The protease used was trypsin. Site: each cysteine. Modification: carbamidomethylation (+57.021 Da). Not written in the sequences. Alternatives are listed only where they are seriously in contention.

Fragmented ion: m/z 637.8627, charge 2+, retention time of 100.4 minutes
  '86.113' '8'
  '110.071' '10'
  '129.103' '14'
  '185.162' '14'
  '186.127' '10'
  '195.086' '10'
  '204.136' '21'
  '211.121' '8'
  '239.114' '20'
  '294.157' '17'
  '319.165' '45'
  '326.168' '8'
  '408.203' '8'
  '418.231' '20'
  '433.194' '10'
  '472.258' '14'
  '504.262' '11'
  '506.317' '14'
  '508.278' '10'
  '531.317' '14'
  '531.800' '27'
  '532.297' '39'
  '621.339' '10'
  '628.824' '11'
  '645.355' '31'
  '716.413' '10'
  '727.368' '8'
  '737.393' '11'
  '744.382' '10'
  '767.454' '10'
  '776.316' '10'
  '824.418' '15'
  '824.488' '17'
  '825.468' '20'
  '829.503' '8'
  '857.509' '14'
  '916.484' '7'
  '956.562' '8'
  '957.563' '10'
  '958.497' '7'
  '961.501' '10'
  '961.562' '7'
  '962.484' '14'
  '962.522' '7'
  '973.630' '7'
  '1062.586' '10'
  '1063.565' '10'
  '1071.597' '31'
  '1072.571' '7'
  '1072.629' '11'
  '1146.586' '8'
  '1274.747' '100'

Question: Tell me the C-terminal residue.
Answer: Lysine, written K.

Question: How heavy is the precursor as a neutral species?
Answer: The value is 1273.711 Da, the product of (m/z − 1.00728) and 2.

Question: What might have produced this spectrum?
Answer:
1) LVTHGHVLVDGK | 0.99

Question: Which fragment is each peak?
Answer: immonium H at 110.071; y1-H2O at 129.103; a2 at 185.162; y2-H2O at 186.127; y2 at 204.136; internal-GHV at 294.157; y3 at 319.165; y4 at 418.231; internal-THGH at 433.194; y9-H2O^2+ at 472.258; b5 at 508.278; y5 at 531.317; y10^2+ at 531.800; b6 at 645.355; y7 at 767.454; b8 at 857.509; b9 at 956.562; y10 at 1062.586; b10 at 1071.597

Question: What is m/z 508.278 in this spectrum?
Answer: Peak m/z 508.278 -> b5: the first 5 residues (LVTHG), charge 1+.

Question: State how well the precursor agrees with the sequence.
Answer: The m/z should be 637.8644 in theory, so the error is -2.7 ppm.

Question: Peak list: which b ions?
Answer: b5, b6, b8, b9 and b10.